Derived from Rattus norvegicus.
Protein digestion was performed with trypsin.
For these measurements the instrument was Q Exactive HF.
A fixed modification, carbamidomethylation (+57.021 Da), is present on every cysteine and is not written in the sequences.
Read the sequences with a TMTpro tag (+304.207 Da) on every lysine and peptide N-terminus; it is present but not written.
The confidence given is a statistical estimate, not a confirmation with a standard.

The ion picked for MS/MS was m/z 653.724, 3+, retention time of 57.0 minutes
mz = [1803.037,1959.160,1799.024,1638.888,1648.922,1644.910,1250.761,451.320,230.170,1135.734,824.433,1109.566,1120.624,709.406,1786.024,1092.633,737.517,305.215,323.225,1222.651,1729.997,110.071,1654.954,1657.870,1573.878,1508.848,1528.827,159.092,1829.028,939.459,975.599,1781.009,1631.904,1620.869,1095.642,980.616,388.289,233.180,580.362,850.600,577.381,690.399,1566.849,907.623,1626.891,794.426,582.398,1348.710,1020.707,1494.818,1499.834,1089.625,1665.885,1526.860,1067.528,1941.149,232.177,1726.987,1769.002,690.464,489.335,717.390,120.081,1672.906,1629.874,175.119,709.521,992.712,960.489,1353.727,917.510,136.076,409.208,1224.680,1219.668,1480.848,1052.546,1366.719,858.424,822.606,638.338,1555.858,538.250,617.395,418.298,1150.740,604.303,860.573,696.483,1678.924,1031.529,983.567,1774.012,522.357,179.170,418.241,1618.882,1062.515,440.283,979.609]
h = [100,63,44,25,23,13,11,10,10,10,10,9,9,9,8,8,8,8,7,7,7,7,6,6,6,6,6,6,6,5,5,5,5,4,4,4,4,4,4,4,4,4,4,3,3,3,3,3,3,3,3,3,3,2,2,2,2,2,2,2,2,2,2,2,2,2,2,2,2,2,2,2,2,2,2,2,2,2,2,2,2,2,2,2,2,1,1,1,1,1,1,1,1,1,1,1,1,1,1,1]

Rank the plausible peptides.
KIGLDDEEK
Confidence in the match: 99%

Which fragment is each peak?
precursor at 1959.160, b6 at 1250.761, y1 at 451.320, b5 at 1135.734, y4 at 824.433, y7 at 1109.566, y3 at 709.406, b1 at 737.517, intact tag at 305.215, y8 at 1222.651, b8 at 1508.848, y5 at 939.459, y2 at 580.362, b2 at 850.600, b7^2 at 690.399, b3 at 907.623, b4 at 1020.707, a1 at 709.521, a4 at 992.712, a8 at 1480.848, y6 at 1052.546, a2 at 822.606

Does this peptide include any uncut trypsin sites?
Missed after K1; count 1.